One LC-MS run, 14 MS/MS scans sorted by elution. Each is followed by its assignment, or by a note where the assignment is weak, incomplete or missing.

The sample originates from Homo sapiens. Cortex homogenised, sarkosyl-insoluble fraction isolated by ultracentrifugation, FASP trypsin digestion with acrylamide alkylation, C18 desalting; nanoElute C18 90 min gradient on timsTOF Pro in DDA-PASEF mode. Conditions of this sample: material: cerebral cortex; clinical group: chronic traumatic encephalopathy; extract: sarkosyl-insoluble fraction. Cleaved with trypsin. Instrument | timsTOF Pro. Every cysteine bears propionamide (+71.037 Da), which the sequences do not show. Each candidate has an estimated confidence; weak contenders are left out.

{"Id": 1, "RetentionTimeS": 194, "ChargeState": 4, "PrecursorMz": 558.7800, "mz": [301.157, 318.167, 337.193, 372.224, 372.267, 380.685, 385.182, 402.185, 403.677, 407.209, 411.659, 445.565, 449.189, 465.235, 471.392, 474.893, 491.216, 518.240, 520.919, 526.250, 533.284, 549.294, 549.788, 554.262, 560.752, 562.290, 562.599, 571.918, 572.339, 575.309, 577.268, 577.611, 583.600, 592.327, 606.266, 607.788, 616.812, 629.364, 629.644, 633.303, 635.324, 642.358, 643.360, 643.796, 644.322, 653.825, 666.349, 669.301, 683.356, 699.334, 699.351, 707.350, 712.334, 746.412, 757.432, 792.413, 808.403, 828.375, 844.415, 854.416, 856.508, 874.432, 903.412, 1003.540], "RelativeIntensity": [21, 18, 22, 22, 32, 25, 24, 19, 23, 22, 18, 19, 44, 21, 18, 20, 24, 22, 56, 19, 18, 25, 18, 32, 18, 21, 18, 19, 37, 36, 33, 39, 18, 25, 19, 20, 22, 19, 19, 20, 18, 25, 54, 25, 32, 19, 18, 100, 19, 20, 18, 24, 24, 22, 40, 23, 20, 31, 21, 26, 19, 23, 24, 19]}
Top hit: GSGKDSHHPARTAHYGSLPQK selected as M+1, probability 65%; or other, probability 35%
Identified fragments: y3 (372.224); y5 (572.339); y6 (629.364); y7 (792.413); b7 (669.301); b8++ (403.677); b9 (903.412); b12-NH3++ (607.788)

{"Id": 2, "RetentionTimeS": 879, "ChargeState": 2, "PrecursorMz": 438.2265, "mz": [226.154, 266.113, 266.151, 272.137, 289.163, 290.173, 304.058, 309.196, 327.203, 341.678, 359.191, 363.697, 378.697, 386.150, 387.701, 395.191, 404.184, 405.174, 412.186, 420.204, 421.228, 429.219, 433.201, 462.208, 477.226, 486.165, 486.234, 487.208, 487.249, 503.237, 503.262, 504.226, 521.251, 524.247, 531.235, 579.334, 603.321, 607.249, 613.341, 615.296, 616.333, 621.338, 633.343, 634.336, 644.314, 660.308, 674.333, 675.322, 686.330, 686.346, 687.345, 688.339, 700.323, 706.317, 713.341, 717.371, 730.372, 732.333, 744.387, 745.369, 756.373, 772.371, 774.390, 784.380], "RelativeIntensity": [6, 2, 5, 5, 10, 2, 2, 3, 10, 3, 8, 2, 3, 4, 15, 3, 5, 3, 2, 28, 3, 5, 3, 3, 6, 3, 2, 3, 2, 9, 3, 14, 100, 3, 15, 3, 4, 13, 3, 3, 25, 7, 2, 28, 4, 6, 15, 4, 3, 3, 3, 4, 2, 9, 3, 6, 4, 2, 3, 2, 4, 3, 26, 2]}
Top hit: TGT(-18.01)LTMNR, probability 90%
Identified fragments: y2 (289.163); y3 (420.204); y4 (521.251); y5 (634.336); y6 (717.371); y6++ (359.191); y7 (774.390); y7++ (387.701); y2-NH3 (272.137); y4-H2O (503.237); y4-NH3 (504.226); y7-H2O++ (378.697); p-H2O++ (429.219)

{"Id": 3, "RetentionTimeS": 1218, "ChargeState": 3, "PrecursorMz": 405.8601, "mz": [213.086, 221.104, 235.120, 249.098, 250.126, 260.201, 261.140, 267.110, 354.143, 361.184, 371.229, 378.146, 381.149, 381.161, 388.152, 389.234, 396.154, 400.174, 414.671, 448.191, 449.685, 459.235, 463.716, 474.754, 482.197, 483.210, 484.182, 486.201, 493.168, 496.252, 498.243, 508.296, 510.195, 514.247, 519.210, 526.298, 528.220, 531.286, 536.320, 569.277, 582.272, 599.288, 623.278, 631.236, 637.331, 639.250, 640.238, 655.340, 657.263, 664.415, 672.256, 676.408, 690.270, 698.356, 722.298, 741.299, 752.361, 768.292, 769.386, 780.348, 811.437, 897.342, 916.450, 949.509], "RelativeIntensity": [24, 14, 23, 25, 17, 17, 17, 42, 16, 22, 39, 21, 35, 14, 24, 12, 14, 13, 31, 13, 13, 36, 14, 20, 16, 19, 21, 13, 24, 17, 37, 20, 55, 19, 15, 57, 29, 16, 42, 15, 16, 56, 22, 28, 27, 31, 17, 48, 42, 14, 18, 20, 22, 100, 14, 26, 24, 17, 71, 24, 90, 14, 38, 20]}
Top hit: STE(-18.01)FNEHELK, probability 60%; or ST(-18.01)EFNEHELK, probability 15%; or S(-18.01)TEFNEHELK, probability 10%
Identified fragments, taking the likeliest candidate: y2 (260.201); y3 (389.234); y4 (526.298); y5 (655.340); y6 (769.386); y7 (916.450); y8++ (514.247); b6 (690.270); y3-H2O (371.229); y4-H2O (508.296); y5-H2O (637.331); y6-NH3 (752.361); b6-H2O (672.256); internal NEH (381.149); internal EHE (396.154); internal NEHE (510.195); internal FNEH (528.220)

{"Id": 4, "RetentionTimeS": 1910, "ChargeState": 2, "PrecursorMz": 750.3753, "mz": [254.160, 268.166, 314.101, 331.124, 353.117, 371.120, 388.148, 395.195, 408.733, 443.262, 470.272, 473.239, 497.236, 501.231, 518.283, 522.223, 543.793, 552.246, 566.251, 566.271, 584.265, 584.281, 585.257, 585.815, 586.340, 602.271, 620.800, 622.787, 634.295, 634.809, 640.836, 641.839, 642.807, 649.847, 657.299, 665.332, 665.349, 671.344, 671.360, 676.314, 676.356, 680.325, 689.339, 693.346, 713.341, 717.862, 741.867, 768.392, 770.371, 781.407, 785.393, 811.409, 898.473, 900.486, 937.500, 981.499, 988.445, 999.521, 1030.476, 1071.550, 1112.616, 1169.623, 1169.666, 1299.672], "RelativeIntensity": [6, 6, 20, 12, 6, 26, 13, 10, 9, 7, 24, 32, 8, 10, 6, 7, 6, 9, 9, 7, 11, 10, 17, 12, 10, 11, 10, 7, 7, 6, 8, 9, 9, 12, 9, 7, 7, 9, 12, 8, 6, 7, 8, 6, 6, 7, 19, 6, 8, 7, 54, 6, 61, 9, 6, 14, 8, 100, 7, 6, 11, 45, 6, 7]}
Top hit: SNEGLTLNNSHVSK, probability 99%
Identified fragments: y4 (470.272); y6 (671.344); y7 (785.393); y8 (898.473); y9 (999.521); y10 (1112.616); y11 (1169.623); y12++ (649.847); b3 (331.124); b4 (388.148); b5 (501.231); b6 (602.271); b10 (1030.476); b11++ (584.281); y9-H2O (981.499); y12-H2O++ (640.836); b3-NH3 (314.101); b4-NH3 (371.120); b6-H2O (584.265); b6-NH3 (585.257); b8-H2O (811.409); a5 (473.239); p-NH3++ (741.867)

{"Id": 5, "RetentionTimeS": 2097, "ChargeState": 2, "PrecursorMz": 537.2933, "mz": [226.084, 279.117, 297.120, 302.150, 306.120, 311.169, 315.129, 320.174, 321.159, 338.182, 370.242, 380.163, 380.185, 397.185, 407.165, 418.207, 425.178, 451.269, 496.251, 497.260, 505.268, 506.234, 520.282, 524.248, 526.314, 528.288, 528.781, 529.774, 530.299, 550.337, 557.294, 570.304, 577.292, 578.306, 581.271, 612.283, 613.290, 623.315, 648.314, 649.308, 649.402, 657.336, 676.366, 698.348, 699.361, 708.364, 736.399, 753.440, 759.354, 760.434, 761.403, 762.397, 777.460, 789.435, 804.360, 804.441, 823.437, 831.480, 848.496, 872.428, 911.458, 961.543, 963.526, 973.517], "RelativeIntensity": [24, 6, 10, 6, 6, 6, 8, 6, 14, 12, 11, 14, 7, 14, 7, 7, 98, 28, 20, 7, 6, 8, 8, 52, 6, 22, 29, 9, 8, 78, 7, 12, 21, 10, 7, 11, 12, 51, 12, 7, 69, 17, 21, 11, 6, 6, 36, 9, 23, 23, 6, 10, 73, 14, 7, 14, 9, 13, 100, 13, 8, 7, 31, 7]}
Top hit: QD(-18.01)AQVVLYR, probability 65%; or other, probability 35%
Identified fragments: y2 (338.182); y3 (451.269); y4 (550.337); y5 (649.402); y6 (777.460); y7 (848.496); b2 (226.084); b3 (297.120); b4 (425.178); b5 (524.248); b6 (623.315); b7 (736.399); y2-H2O (320.174); y2-NH3 (321.159); y6-NH3 (760.434); y7-NH3 (831.480); b4-H2O (407.165); b5-H2O (506.234); a4 (397.185); a5 (496.251); p-H2O++ (528.288); p-NH3++ (528.781)

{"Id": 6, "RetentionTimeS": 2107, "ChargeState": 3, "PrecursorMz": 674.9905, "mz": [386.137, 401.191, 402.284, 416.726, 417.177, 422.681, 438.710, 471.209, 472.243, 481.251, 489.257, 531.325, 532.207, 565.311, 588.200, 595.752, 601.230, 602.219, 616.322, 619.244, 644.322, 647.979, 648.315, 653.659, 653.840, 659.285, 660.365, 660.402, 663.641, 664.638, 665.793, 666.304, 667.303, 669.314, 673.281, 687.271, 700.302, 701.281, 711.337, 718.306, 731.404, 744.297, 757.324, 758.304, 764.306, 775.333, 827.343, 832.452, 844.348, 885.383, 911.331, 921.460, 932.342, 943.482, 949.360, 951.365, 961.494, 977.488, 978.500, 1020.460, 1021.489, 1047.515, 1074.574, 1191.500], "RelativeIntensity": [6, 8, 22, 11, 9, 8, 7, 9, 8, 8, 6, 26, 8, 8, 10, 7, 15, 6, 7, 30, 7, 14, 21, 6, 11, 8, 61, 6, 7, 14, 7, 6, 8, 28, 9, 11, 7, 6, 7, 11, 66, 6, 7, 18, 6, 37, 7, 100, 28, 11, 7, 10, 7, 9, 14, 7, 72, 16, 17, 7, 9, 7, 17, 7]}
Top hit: (+27.99)-KMEDSVGCLETAEEVKR, probability 90%
Identified fragments: y3 (402.284); y4 (531.325); y5 (660.365); y6 (731.404); y7 (832.452); y7++ (416.726); y8 (961.494); y8++ (481.251); y9 (1074.574); b3 (417.177); b4 (532.207); b5 (619.244); b6 (718.306); b7 (775.333); b10 (1191.500); y8-H2O (943.482); y8-H2O++ (472.243); y11-H2O++ (644.322); b5-H2O (601.230); b5-NH3 (602.219); b6-H2O (700.302); b6-NH3 (701.281); b7-H2O (757.324); b7-NH3 (758.304); b8-NH3 (932.342); b12-H2O++ (673.281); p-NH3+++ (669.314)

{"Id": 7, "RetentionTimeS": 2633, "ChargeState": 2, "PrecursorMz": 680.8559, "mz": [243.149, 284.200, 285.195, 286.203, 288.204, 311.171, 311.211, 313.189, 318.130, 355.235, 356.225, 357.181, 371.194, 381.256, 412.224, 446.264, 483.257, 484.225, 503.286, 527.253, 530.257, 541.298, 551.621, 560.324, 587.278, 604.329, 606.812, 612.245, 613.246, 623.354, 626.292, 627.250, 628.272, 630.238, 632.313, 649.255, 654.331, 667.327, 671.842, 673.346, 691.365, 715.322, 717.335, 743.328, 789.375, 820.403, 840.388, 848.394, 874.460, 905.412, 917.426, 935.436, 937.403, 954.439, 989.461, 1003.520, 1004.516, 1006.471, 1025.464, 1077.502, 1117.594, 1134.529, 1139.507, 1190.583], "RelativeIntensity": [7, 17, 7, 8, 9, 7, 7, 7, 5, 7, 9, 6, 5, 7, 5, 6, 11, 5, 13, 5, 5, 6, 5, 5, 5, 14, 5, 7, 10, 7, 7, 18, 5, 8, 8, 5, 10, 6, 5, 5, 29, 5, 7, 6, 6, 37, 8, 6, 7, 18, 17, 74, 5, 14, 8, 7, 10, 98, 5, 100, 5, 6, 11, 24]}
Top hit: GILAADESTGS(+27.99)IAK, probability 85%; or other, probability 15%
Identified fragments: y4 (446.264); y5 (503.286); y6 (604.329); y7 (691.365); y8 (820.403); y9 (935.436); y10 (1006.471); y11 (1077.502); y12 (1190.583); b3 (284.200); b4 (355.235); b6 (541.298); y7-H2O (673.346); y9-H2O (917.426); y10-NH3 (989.461); y11-H2O++ (530.257); y12-NH3++ (587.278); p-H2O++ (671.842); internal EST (318.130); internal LAAD (371.194)

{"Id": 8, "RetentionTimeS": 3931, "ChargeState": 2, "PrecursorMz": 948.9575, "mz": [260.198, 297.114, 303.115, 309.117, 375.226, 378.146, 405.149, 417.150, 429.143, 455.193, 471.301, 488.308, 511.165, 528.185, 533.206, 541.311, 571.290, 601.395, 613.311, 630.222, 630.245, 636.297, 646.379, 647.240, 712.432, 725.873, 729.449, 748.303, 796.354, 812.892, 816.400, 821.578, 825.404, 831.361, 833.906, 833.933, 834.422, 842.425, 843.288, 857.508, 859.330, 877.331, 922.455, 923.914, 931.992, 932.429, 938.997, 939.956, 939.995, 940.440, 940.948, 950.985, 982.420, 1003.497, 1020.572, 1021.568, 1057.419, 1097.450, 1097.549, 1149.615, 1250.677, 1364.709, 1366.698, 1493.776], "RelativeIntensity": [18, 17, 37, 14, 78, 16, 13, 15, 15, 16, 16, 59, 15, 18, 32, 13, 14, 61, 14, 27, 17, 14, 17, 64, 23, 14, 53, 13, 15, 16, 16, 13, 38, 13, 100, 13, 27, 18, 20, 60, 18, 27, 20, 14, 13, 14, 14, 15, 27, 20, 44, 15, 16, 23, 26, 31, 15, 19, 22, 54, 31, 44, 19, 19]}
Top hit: TECQNTEYQQLLDIK, probability 99%
Identified fragments: y2 (260.198); y3 (375.226); y4 (488.308); y5 (601.395); y6 (729.449); y7 (857.508); y8 (1020.572); y9 (1149.615); y10 (1250.677); y11 (1364.709); y13++ (833.906); b3 (405.149); b4 (533.206); b5 (647.240); b6 (748.303); b7 (877.331); y6-NH3 (712.432); y13-NH3++ (825.404); b5-NH3 (630.222); b7-H2O (859.330); p-H2O++ (939.956); p-NH3++ (940.440); internal CQ (303.115); p-NH3++ isotope (940.948); y8 isotope (1021.568)

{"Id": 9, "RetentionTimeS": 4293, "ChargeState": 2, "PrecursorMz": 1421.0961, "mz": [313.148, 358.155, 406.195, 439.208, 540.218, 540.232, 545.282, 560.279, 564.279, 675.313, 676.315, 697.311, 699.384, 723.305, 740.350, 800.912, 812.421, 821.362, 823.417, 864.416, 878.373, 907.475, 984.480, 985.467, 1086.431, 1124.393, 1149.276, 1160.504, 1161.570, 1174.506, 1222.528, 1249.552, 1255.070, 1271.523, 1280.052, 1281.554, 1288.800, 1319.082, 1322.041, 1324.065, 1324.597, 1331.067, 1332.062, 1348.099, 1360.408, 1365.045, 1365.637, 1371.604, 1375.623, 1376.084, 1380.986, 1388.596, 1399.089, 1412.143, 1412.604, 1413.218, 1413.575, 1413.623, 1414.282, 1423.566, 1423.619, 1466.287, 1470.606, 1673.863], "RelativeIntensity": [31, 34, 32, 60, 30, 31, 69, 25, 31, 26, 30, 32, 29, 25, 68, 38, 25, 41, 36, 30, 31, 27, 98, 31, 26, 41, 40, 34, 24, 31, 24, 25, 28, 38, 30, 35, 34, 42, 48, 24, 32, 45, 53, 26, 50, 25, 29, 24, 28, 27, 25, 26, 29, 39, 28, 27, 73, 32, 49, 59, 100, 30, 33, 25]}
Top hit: CKLEEM(+15.99)GFQDSDGDSQPFSLQETY, probability 80%; or other, probability 20%
Identified fragments: y4 (540.232); y6 (740.350); y8 (984.480); y12 (1371.604); b4 (545.282); b6 (821.362); b7 (878.373); b12 (1470.606); b22++ (1280.052); b19-NH3++ (1086.431); b22-NH3++ (1271.523); b23-NH3++ (1322.041); p-NH3++ (1412.604)

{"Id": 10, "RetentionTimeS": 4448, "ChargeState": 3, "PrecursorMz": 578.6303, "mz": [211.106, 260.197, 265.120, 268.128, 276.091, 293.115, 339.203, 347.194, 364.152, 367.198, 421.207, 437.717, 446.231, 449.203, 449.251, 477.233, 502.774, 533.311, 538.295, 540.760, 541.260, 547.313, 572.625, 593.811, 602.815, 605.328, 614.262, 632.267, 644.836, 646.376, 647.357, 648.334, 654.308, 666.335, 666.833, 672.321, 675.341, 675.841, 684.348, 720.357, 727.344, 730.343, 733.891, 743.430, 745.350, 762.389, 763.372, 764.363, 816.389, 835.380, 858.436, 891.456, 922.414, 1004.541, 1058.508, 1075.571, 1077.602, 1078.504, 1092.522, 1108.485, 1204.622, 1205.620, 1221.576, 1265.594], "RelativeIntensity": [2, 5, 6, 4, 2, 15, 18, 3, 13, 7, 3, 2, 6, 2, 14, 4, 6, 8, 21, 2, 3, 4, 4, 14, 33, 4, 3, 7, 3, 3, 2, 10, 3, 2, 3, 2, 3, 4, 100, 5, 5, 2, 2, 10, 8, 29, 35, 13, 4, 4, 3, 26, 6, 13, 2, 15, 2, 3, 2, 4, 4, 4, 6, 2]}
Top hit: (-18.01)-EVGVYEALKDDSWLK, probability 75%; or other, probability 25%
Identified fragments: y2 (260.197); y4 (533.311); y5 (648.334); y6 (763.372); y7 (891.456); y7++ (446.231); y8 (1004.541); y8++ (502.774); y9 (1075.571); y9++ (538.295); y10 (1204.622); y10++ (602.815); y11++ (684.348); y12++ (733.891); y13++ (762.389); b2 (211.106); b3 (268.128); b4 (367.198); b7 (730.343); y6-H2O (745.350); y7-NH3++ (437.717); y10-H2O++ (593.811); y11-H2O++ (675.341); y11-NH3++ (675.841); a4 (339.203); p-H2O+++ (572.625); internal YE-CO (265.120); internal YE (293.115); internal YEA (364.152); internal GVYE (449.203); internal YEAL (477.233); y10 isotope (1205.620)

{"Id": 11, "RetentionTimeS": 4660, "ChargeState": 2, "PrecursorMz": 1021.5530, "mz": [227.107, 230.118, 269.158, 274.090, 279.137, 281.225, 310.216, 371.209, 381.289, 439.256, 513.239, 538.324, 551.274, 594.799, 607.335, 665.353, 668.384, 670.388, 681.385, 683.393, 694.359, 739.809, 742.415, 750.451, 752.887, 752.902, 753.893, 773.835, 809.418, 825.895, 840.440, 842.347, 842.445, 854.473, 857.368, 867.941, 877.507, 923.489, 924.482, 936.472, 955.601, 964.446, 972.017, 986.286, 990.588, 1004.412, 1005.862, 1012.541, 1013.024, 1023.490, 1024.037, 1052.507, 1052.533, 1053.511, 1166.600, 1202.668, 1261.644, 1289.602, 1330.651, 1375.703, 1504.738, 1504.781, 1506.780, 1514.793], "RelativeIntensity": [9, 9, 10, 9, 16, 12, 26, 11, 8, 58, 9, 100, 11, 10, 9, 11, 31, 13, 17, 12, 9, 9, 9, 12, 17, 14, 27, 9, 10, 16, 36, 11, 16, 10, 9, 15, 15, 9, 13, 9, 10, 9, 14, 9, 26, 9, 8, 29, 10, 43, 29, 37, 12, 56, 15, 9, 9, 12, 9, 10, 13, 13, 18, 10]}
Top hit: VPIVEPEILPDGDHDLKR, probability 85%; or other, probability 15%
Identified fragments: y5 (668.384); y7 (840.440); y9 (1052.507); y13 (1504.781); y13++ (752.887); y16++ (923.489); y17++ (972.017); b3 (310.216); b5 (538.324); b8 (877.507); b9 (990.588); b11 (1202.668); y11-NH3 (1261.644); p-H2O++ (1012.541); internal PIVE (439.256); internal PIVEPE (665.353)

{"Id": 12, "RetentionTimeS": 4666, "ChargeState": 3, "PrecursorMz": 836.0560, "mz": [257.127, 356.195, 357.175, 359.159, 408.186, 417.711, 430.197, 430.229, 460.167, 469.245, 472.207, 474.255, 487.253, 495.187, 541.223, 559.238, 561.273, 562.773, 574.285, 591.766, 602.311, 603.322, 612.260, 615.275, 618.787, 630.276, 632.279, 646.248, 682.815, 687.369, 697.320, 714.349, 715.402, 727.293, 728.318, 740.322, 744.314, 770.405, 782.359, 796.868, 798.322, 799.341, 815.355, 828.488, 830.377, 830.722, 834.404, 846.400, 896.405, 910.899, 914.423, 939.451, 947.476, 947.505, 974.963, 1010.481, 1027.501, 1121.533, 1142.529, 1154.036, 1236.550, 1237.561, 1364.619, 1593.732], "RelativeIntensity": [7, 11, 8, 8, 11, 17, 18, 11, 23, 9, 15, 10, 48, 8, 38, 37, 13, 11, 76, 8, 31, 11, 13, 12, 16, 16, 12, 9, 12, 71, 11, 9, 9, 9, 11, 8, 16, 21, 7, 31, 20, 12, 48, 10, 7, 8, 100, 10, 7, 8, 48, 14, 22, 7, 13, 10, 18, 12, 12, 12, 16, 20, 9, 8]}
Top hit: AEGSDVANAVLDGADCIM(+15.99)LSGET(-18.01)AK, probability 60%; or AEGSDVANAVLDGADCIM(+15.99)LSGE(-18.01)TAK, probability 30%
Identified fragments, taking the likeliest candidate: y4 (430.229); y5 (487.253); y6 (574.285); y7 (687.369); y8 (834.404); y8++ (417.711); y9 (947.476); y9++ (474.255); y10 (1121.533); y10++ (561.273); y11 (1236.550); y11++ (618.787); y13 (1364.619); y13++ (682.815); y14++ (740.322); y15++ (796.868); y16++ (846.400); b5 (460.167); b6 (559.238); b7 (630.276); b8 (744.314); b9 (815.355); b10 (914.423); b11 (1027.501); b12 (1142.529); y5-H2O (469.245); y8-CH4SO (770.405); b6-H2O (541.223); b7-H2O (612.260); b8-NH3 (727.293); b9-NH3 (798.322); b10-H2O (896.405); b11-NH3 (1010.481); p-NH3+++ (830.377); internal ANA (257.127); internal VANA (356.195); internal LDGA (357.175); internal GSDV (359.159); y11 isotope (1237.561)

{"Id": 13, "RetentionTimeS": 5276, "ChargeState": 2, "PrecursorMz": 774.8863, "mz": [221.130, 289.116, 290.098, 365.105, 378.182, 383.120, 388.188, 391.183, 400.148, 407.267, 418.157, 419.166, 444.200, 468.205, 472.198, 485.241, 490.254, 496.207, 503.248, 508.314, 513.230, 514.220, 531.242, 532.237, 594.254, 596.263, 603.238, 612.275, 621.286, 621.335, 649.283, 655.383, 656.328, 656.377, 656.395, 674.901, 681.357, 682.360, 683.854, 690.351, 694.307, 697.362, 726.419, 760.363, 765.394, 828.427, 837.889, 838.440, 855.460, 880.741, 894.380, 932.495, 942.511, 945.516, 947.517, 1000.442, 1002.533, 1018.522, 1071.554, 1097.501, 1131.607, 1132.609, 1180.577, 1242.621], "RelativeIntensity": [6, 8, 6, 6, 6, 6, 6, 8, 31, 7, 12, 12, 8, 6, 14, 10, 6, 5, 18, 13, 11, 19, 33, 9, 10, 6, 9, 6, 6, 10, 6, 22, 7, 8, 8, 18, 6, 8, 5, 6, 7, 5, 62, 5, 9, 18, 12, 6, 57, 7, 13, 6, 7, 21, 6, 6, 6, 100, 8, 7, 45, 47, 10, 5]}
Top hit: SDSQLYEAFTFLK, probability 99%
Identified fragments: y3 (407.267); y4 (508.314); y5 (655.383); y6 (726.419); y7 (855.460); y8 (1018.522); y9 (1131.607); b3 (290.098); b4 (418.157); b5 (531.242); b6 (694.307); b8 (894.380); y7-NH3 (838.440); y10-H2O++ (621.335); b4-H2O (400.148); b5-H2O (513.230); b5-NH3 (514.220); a5 (503.248); y9 isotope (1132.609)

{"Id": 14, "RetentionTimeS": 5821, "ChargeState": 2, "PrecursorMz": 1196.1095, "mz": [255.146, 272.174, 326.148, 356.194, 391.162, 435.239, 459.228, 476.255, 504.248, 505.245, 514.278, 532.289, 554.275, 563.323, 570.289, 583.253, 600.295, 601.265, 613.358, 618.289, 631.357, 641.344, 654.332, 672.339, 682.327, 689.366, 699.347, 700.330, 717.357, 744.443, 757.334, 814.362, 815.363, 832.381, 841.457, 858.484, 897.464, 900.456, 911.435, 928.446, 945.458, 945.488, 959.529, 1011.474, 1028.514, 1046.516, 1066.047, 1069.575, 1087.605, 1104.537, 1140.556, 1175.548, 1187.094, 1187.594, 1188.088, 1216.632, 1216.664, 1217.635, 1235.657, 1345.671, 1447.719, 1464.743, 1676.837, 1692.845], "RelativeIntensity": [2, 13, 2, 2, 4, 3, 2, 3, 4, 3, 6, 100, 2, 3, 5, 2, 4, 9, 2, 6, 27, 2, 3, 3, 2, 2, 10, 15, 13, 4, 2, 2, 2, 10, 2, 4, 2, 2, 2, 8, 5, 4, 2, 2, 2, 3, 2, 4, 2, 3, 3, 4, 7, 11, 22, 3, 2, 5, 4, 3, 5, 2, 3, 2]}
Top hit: no confident match